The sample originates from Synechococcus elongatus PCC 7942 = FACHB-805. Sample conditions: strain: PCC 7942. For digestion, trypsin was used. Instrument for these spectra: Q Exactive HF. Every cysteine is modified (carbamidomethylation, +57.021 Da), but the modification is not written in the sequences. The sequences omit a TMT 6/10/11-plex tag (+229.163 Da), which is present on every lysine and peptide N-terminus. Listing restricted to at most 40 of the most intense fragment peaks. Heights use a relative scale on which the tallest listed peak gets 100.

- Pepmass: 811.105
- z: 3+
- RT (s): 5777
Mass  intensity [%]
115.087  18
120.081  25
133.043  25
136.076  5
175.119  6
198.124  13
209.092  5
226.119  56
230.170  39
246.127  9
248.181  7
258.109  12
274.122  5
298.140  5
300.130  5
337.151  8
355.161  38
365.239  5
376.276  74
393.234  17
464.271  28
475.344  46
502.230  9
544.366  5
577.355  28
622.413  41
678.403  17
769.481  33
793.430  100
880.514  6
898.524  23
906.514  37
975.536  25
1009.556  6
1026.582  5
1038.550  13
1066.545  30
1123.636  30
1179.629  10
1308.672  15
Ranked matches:
1. YALTDLCLEPQEFFVK (0.99)
Calculated mass: 2430.2911 Da
Backbone bonds with an ion: 15 of 15
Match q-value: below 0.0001
Taxon: Synechococcus elongatus
Observed mass: 2430.293 Da
Order not fixed by the main ion series: none
What each peak is:
  376.276 y(1)
  475.344 y(2)
  622.413 y(3)
  769.481 y(4)
  898.524 y(5)
  1026.582 y(6)
  1123.636 y(7)
  393.234 b(1)
  464.271 b(2)
  577.355 b(3)
  678.403 b(4)
  793.430 b(5)
  906.514 b(6)
  1066.545 b(7)
  1179.629 b(8)
  1308.672 b(9)
  880.514 y(5)-H2O
  1009.556 y(6)-NH3
  365.239 a(1)
  1038.550 a(7)
  198.124 PQ-CO internal
  226.119 PQ internal
  246.127 LC-CO internal
  258.109 QE internal
  274.122 LC internal
  337.151 EPQ-H2O internal
  355.161 EPQ internal
  502.230 DLCL internal
  120.081 immonium F
  133.043 immonium C(cam)
  136.076 immonium Y
  230.170 cleaved tag